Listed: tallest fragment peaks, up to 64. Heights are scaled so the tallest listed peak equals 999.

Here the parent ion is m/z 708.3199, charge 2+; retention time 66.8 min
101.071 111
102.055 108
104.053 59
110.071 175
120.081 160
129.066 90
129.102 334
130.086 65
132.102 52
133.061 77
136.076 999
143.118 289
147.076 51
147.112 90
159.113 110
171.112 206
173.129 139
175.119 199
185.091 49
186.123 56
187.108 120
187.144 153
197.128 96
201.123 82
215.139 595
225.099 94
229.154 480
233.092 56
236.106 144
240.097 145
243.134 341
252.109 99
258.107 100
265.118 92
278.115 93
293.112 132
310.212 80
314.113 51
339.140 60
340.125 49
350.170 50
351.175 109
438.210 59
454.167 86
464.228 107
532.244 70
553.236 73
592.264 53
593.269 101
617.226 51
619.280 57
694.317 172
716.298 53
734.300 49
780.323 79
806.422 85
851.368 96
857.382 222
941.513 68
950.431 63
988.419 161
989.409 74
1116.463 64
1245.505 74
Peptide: AVEQMYTEMASR (99%)
Formula: C58H94N16O21S2
Monoisotopic mass: 1414.6221 Da
Error: +2.2 ppm
Matched intensity: 32%
Backbone bonds with an ion: 7 of 11
Precursor neutral mass: 1414.625 Da
Peak identities: imm Q (101.071) | imm E (102.055) | imm M (104.053) | imm Y (136.076) | a2 (143.118) | b2 (171.112) | y1 (175.119) | y4 (464.228) | y5 (593.269) | y6 (694.317) | y7 (857.382) | y8 (988.419)

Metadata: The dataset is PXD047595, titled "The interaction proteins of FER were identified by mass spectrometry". The specimen is from Arabidopsis thaliana. Sample details: genotype: FER-GFP transgenic; treatment: FER-GFP pull-down. Proteins were cut into peptides with trypsin. MS instrument: Q Exactive Plus | fragmentation: HCD.